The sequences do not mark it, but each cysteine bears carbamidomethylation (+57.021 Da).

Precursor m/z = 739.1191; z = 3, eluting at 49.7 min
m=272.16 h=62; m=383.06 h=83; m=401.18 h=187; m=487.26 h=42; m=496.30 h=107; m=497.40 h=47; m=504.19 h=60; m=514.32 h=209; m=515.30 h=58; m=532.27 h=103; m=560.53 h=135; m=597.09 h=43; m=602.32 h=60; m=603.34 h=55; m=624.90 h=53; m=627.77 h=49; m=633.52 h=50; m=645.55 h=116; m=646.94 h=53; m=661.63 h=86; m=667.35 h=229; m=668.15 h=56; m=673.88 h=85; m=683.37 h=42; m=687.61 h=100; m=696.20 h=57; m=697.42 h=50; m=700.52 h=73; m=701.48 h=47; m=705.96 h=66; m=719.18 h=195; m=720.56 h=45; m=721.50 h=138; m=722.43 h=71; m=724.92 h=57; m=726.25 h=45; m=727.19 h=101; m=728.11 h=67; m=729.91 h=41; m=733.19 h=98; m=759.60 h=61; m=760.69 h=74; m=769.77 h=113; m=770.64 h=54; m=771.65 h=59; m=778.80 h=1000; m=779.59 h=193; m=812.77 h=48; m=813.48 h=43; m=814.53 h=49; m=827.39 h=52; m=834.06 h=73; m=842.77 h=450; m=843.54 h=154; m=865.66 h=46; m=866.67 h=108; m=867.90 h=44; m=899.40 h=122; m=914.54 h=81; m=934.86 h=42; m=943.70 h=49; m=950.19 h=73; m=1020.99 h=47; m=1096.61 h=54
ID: TDTTIKPLPEILRPLVRPR
Probability correct: 99%
Next best: n/a
Mods: none | Monoisotopic mass: 2214.3212 Da | Mass error: +6.4 ppm | Backbone bonds with an ion: 8 of 18 | Protein: Delta-aminolevulinic acid dehydratase (H641_05335, U1FCG5) | Position in protein: 2-20
Annotated peaks:
272.16  y2
401.18  b4-H2O
514.32  b5-H2O
515.30  b5-H2O M+1
532.27  b5
560.53  y9(2+)
624.90  y10(2+)
667.35  y17(3+)
673.88  y11(2+)
733.19  prec-H2O(3+)
778.80  y13(2+)
842.77  y14(2+)
899.40  y15(2+)
1096.61  b10

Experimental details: The analysed material came from Cutibacterium granulosum DSM 20700. The protease here was trypsin. The peptide ions were fragmented by CID; the mass spectrometer was Orbitrap Fusion Lumos. Fragment tolerance: 0.5 m/z.